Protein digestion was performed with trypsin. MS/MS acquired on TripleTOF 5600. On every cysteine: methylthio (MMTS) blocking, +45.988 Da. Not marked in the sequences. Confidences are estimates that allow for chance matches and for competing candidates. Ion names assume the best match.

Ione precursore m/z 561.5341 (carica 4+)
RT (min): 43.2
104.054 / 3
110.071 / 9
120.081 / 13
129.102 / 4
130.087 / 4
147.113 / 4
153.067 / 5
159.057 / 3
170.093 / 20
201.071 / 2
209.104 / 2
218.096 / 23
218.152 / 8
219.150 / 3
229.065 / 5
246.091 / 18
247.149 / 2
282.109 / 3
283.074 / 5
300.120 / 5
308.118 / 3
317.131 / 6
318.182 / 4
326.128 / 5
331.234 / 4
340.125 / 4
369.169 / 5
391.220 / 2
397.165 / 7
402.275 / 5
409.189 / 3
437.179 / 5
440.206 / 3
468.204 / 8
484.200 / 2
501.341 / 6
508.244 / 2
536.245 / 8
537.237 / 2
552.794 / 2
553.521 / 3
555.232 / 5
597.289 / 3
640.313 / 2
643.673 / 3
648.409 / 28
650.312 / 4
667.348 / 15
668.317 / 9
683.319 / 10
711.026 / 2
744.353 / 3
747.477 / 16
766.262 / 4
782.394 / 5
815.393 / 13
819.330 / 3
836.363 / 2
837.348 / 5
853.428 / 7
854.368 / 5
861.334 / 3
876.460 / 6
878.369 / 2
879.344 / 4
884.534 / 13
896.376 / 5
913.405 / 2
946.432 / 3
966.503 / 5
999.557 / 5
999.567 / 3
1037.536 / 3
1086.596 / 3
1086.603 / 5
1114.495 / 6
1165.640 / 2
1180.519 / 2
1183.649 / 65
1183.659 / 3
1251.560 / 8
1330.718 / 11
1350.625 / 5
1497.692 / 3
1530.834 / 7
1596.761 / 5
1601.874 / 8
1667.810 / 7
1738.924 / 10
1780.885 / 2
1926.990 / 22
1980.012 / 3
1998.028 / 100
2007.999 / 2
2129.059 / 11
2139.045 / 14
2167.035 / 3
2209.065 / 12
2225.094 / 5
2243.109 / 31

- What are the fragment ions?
    1998.028 y19+
  1183.649 y11+
  2243.109 parent+
  648.409 y6+
  218.096 a2+
  1926.990 y18+
  246.091 b2+
  747.477 y7+
  884.534 y8+
  120.081 immonium F
  2129.059 y20+
  1330.718 y12+
  1738.924 y16+
  683.319 int. PSDHVF
  110.071 immonium H
  1601.874 y15+
  218.152 y2+
  536.245 int. PSDHV
  397.165 int. AGMH
  1530.834 y14+
  501.341 y5+
  317.131 b3+
  896.376 b9-NH3+
  402.275 y4+
  437.179 int. PSDH
  326.128 int. GMH
  300.120 int. PSD
  229.065 b2-NH3+
  147.113 y1+
  129.102 y1-H2O+
  340.125 int. SDH
  331.234 y3+
  318.182 int. FVA
  130.087 y1-NH3+
  1086.596 y10+
  1980.012 y19-H2O+
  104.054 immonium M
  219.150 int. VF-CO
  282.109 int. PSD-H2O
  999.567 y9+
  913.405 b9+
  209.104 int. HA
  247.149 int. VF
  1165.640 y11-H2O+

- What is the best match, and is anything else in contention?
  * NMAGMHASLFPSDHVFVALAK (99%)

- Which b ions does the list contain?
  b2, b3 and b9.

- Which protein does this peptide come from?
  Dynamin, putative (Tb03.48K5.290, Q582R3), residues 390 to 410; number of other genes with the same peptide: 1.